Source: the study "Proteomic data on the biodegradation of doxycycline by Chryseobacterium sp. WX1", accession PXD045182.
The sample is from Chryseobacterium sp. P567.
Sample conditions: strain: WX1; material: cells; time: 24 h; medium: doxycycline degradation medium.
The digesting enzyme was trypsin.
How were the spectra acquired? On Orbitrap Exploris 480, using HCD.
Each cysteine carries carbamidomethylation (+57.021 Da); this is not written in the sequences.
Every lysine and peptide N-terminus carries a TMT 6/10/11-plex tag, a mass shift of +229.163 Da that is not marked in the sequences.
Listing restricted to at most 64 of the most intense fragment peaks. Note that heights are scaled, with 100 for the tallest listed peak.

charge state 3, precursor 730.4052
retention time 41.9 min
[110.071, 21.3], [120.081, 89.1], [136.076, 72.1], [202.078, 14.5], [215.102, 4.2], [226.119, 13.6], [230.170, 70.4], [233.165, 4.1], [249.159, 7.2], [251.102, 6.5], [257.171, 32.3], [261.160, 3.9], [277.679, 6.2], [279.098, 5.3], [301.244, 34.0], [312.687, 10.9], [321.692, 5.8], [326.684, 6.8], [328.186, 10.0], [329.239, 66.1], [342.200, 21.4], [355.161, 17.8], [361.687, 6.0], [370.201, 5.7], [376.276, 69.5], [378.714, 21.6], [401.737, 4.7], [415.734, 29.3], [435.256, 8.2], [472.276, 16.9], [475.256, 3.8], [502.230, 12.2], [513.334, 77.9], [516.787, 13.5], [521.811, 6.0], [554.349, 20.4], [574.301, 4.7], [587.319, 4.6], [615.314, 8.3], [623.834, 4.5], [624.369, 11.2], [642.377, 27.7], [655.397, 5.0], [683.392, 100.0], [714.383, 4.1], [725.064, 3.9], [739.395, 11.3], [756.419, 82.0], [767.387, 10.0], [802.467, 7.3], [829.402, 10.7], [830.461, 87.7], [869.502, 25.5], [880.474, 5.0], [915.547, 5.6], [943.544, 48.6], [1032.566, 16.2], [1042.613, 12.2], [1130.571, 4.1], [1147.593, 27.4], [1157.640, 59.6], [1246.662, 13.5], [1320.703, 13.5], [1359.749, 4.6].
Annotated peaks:
- 376.276: y1 +K
- 513.334: y2 +H
- 257.171: y2^2
- 642.377: y3 +E
- 321.692: y3^2
- 756.419: y4 +N
- 378.714: y4^2
- 869.502: y5 +I
- 435.256: y5^2
- 1032.566: y6 +Y
- 516.787: y6^2
- 1147.593: y7 +D
- 574.301: y7^2
- 1246.662: y8 +V
- 623.834: y8^2
- 1359.749: y9 +L
- 329.239: b1 +V
- 554.349: b3 +PQ
- 683.392: b4 +E
- 830.461: b5 +F
- 943.544: b6 +L
- 1042.613: b7 +V
- 1157.640: b8 +D
- 1320.703: b9 +Y
- 624.369: y3-H2O
- 312.687: y3-H2O^2
- 739.395: y4-NH3
- 370.201: y4-NH3^2
- 1130.571: y7-NH3
- 301.244: a1
- 655.397: a4
- 802.467: a5
- 915.547: a6
- 215.102: internal VD
- 226.119: internal PQ
- 233.165: internal FL-CO
- 251.102: internal DY-CO
- 261.160: internal FL
- 279.098: internal DY
- 328.186: internal LVD
- 355.161: internal PQE
- 475.256: internal FLVD
- 502.230: internal PQEF
- 615.314: internal PQEFL
- 714.383: internal PQEFLV
- 110.071: imm(H)
- 120.081: imm(F)
- 136.076: imm(Y)
- 230.170: whole tag
Call: VPQEFLVDYINEHK
ID confidence: very strong
Explained intensity: 89%
Bonds covered: 12 of 13
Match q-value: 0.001